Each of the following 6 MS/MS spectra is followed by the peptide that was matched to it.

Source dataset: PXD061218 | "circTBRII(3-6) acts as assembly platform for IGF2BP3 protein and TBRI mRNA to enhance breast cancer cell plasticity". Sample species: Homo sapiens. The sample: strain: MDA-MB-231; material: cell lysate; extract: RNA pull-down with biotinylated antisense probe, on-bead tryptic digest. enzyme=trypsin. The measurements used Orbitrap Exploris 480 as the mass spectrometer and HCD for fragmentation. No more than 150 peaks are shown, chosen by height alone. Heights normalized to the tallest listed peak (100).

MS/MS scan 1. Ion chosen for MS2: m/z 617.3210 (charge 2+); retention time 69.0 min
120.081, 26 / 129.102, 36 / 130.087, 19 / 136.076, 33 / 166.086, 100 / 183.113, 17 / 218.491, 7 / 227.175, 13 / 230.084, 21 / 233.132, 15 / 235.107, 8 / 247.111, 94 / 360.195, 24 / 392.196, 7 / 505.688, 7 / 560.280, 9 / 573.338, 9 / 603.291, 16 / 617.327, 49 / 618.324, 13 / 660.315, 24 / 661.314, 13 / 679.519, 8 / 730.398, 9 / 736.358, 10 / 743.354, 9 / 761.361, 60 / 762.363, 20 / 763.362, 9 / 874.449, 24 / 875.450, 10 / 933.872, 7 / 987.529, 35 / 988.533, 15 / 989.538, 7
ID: VM[Oxidation]IITGPNMGGK
Confidence in the match: 99%
Other candidates: none
Formula: C52H92N14O16S2
Bond coverage: 6 of 11
Order not fixed by the main ion series: V1-M2, P7-N8, M9-K12
Peak annotations: 392.196 y4, 603.291 y6, 660.315 y7, 761.361 y8, 874.449 y9, 987.529 y10, 247.111 b2, 360.195 b3, 129.102 y1-H2O, 130.087 y1-NH3, 743.354 y8-H2O, 183.113 b2-CH4SO, 227.175 internal II, 661.314 y7 M+1, 762.363 y8 M+1, 763.362 y8 M+2, 875.450 y9 M+1, 988.533 y10 M+1, 989.538 y10 M+2

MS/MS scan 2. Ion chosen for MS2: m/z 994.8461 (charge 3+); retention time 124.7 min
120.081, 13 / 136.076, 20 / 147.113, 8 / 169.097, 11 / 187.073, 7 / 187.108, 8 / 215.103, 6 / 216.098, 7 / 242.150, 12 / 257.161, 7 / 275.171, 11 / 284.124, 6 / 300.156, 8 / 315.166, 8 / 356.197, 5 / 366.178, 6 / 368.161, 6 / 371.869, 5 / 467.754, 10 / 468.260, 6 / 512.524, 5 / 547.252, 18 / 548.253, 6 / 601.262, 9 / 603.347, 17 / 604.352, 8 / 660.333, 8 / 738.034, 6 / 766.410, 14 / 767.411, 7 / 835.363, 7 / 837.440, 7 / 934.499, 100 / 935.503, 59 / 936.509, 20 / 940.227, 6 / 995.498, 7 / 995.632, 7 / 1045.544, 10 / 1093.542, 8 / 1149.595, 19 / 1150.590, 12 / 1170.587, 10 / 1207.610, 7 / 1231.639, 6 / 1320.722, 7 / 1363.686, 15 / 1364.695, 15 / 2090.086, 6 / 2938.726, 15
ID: GELNGFYALQINSLVDVSQPAYSQIQK
Confidence in the match: 90%
Other candidates: none
Formula: C134H208N34O43
Bond coverage: 11 of 26
Order not fixed by the main ion series: G1-E2, N4-Q10, I11-V15, D16-V17, S18-Q19, S23-I25
Peak annotations: 147.113 y1, 275.171 y2, 603.347 y5, 766.410 y6, 837.440 y7, 934.499 y8, 467.754 y8++, 1149.595 y10, 1363.686 y12, 187.073 b2, 300.156 b3, 1093.542 b10, 257.161 y2-H2O, 1231.639 y11-NH3, 601.262 b6-NH3, 835.363 b8-NH3, 169.097 internal PA, 187.108 internal VS, 215.103 internal VD, 216.098 internal SQ, 242.150 internal LQ, 315.166 internal INS, 368.161 internal GFY, 547.252 internal PAYSQ, 660.333 internal PAYSQI, 120.081 imm. F, 136.076 imm. Y, 468.260 y8++ M+1, 548.253 internal PAYSQ M+1, 604.352 y5 M+1, 767.411 y6 M+1, 935.503 y8 M+1, 936.509 y8 M+2, 1150.590 y10 M+1, 1364.695 y12 M+1

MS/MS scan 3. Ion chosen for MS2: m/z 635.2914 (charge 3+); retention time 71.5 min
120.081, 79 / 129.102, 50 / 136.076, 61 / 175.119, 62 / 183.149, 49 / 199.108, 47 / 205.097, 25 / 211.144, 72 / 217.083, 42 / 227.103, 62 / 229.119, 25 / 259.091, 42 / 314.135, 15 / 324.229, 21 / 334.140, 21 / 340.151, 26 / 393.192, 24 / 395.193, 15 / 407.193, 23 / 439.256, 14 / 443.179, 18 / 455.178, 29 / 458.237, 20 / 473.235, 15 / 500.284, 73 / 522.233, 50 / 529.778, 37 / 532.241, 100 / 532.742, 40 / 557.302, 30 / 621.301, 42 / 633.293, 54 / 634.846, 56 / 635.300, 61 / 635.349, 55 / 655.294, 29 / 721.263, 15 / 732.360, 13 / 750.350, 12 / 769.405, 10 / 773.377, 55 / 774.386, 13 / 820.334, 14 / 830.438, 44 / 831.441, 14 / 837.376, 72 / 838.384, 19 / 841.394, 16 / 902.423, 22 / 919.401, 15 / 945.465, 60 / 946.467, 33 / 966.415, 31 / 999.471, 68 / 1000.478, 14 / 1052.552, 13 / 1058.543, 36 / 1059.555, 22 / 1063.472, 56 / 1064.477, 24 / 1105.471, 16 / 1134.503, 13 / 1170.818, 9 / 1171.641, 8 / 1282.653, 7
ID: EEVDLSPAPESEVEAM[Oxidation]R
Confidence in the match: 99%
Other candidates: none
Formula: C78H126N20O33S
Bond coverage: 10 of 16
Order not fixed by the main ion series: V3-P7, A15-M16
Peak annotations: 175.119 y1, 393.192 y3, 522.233 y4, 621.301 y5, 750.350 y6, 837.376 y7, 966.415 y8, 1063.472 y9, 532.241 y9++, 1134.503 y10, 259.091 b2, 841.394 b8, 458.237 y4-CH4SO, 557.302 y5-CH4SO, 773.377 y7-CH4SO, 902.423 y8-CH4SO, 999.471 y9-CH4SO, 340.151 b3-H2O, 455.178 b4-H2O, 655.294 b6-H2O, 314.135 internal PES, 395.193 internal PAPE, 443.179 internal PESE, 532.742 y9++ M+1, 774.386 y7-CH4SO M+1, 838.384 y7 M+1, 1000.478 y9-CH4SO M+1, 1064.477 y9 M+1

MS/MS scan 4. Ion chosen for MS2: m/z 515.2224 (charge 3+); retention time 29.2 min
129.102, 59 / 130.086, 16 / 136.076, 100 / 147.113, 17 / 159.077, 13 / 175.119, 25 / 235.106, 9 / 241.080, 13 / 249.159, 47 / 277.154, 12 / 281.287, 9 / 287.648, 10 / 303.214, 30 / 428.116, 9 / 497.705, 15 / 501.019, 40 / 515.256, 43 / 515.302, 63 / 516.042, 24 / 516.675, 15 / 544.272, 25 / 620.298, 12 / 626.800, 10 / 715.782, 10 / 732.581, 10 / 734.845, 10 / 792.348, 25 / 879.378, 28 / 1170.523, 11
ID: LYADSDSGDDSDKR
Confidence in the match: 99%
Other candidates: none
Formula: C61H94N18O29
Bond coverage: 8 of 13
Order not fixed by the main ion series: A3-S5, G8-D9, D10-D12
Peak annotations: 175.119 y1, 303.214 y2, 620.298 y5, 792.348 y7, 879.378 y8, 497.705 y9++, 715.782 y13++, 277.154 b2, 249.159 a2, 235.106 internal YA, 136.076 imm. Y

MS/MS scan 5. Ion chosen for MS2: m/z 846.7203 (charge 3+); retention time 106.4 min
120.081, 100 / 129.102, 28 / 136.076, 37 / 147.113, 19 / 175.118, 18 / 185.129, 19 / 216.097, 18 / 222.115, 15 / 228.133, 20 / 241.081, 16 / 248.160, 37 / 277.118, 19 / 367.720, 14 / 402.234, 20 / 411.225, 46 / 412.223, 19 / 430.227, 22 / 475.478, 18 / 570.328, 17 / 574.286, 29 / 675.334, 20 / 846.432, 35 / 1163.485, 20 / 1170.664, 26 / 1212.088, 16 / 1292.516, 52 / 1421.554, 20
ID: TSQLLAELNFEEDEEDTYYTK
Confidence in the match: 90%
Other candidates: none
Formula: C111H164N24O44
Bond coverage: 8 of 20
Order not fixed by the main ion series: T1-L4, L5-F10, E12-D16
Peak annotations: 147.113 y1, 248.160 y2, 411.225 y3, 574.286 y4, 675.334 y5, 1292.516 y10, 1421.554 y11, 430.227 b4, 129.102 y1-H2O, 412.223 b4-H2O, 402.234 a4, 185.129 internal LA, 216.097 internal SQ, 228.133 internal LN, 277.118 internal FE, 120.081 imm. F, 136.076 imm. Y

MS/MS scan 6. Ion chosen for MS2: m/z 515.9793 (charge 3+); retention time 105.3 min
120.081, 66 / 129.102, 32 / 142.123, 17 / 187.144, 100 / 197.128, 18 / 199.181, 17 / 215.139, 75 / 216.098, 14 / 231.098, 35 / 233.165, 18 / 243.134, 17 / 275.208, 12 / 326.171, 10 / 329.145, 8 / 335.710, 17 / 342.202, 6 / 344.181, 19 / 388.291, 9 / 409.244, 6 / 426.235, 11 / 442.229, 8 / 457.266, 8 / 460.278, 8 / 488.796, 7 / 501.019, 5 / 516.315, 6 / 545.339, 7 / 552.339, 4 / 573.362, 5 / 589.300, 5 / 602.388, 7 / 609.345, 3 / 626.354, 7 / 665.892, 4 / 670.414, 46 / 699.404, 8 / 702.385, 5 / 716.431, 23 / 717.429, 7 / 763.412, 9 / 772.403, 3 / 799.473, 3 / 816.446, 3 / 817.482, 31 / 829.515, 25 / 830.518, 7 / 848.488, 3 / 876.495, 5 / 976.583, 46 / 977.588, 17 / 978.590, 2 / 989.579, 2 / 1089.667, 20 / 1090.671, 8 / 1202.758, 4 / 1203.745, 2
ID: LTEIIFLNDVIKK
Confidence in the match: 99%
Other candidates: none
Formula: C73H124N16O20
Bond coverage: 9 of 12
Order not fixed by the main ion series: L1-T2, D9-V10
Peak annotations: 275.208 y2, 388.291 y3, 602.388 y5, 716.431 y6, 829.515 y7, 976.583 y8, 488.796 y8++, 1089.667 y9, 545.339 y9++, 1202.758 y10, 215.139 b2, 344.181 b3, 457.266 b4, 129.102 y1-H2O, 197.128 b2-H2O, 326.171 b3-H2O, 552.339 b5-H2O, 699.404 b6-H2O, 187.144 a2, 231.098 internal TE, 243.134 internal EI, 329.145 internal NDV, 442.229 internal LNDV, 120.081 imm. F, 717.429 y6 M+1, 830.518 y7 M+1, 977.588 y8 M+1, 978.590 y8 M+2, 1090.671 y9 M+1